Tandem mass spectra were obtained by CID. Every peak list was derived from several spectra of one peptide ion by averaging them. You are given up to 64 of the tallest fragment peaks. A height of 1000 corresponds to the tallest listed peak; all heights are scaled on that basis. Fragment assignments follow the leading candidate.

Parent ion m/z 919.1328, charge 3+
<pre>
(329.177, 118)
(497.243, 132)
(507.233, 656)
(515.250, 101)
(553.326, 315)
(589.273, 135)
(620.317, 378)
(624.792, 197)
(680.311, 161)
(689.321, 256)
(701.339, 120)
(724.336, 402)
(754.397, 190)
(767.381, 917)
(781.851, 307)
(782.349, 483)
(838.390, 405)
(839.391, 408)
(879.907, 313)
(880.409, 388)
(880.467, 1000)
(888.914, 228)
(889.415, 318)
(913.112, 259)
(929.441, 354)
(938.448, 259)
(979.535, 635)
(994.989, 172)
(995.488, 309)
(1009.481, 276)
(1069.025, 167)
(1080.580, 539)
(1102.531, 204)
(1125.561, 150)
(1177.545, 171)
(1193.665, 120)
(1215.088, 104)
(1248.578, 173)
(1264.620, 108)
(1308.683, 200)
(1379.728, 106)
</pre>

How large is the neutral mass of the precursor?
2754.377 Da. Working: subtract the proton mass 1.00728 from the m/z, then multiply by 3.

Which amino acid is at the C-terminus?
K, that is, lysine.

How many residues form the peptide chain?
The peptide is 26 residues long.

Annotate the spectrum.
329.177 → b_4
497.243 → b_5-H2O
507.233 → y_5
515.250 → b_5
589.273 → b_11++
620.317 → y_6
624.792 → b_12++
680.311 → b_13-NH3++
701.339 → b_6
724.336 → b_14++
754.397 → y_14++
767.381 → y_7
781.851 → b_15++
782.349 → b_15++ isotope
838.390 → b_7
839.391 → b_7 isotope
879.907 → b_17-H2O++
880.409 → b_17-NH3++
880.467 → y_8
888.914 → b_17++
889.415 → b_17++ isotope
913.112 → p-H2O+++
929.441 → b_18-H2O++
938.448 → b_18++
979.535 → y_9
994.989 → b_19++
995.488 → b_19++ isotope
1080.580 → y_10
1177.545 → b_11
1193.665 → y_11
1248.578 → b_12
1264.620 → y_23++
1308.683 → y_12
1379.728 → y_13

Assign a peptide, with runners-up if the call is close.
GAVTWWHNGPAAQADLTVLFLGDTSK
ID confidence: 99%